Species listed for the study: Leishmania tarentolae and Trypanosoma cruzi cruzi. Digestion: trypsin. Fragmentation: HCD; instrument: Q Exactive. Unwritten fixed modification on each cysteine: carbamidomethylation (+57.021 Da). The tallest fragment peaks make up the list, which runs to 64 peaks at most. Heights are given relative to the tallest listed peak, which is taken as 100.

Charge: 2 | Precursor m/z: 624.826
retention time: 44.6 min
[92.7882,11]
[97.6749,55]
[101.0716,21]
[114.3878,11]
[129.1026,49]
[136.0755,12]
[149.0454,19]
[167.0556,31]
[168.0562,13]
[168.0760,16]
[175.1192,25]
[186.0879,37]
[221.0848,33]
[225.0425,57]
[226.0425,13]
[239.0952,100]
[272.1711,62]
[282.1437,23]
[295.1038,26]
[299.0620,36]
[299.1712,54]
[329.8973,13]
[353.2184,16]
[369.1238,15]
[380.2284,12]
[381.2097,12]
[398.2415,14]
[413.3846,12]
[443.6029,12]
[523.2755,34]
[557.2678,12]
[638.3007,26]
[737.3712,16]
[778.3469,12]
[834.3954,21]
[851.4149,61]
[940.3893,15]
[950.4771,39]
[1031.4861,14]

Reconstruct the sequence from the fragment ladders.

The precursor ion (m/z 624.826, charge 2+) has a neutral mass of 1247.637 Da.

For the y series, read from the C-terminus and start from water plus a proton (19.018):
y1 175.1192: +156.1014 = R
y2 272.1711: +97.0519 = P
y4 523.2755: +251.1044 = possibly H + N
y5 638.3007: +115.0252 = D
y6 737.3712: +99.0705 = V
y7 851.4149: +114.0437 = N
y8 950.4771: +99.0622 = V
From the end of the y ladder to the whole peptide (MH+): 298.17 = a gap (residues unknown)

The b-ion series, read from the N-terminus, with a start of 1.007 (one proton):
b2 186.0879: +185.0806 = possibly A + N, or G + Q
b3 299.1712: +113.0833 = L/I
b4 398.2415: +99.0703 = V

The steps fix <185.0806>LVNVD<251.1044>PR, where a mass stands for residues that they leave open. Each L may be isoleucine.

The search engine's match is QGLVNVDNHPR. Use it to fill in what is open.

185.0806 = QG (calculated 185.080)
251.1044 = NH (calculated 251.102)
Calculated mass 1247.637 Da; observed 1247.637 Da.

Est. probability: 99%
Assigned peaks:
175.1192 → y_1
272.1711 → y_2
523.2755 → y_4
638.3007 → y_5
737.3712 → y_6
851.4149 → y_7
950.4771 → y_8
186.0879 → b_2
299.1712 → b_3
398.2415 → b_4
834.3954 → y_7-17
168.0760 → b_2-18
282.1437 → b_3-17
380.2284 → b_4-18
381.2097 → b_4-17
101.0716 → a_1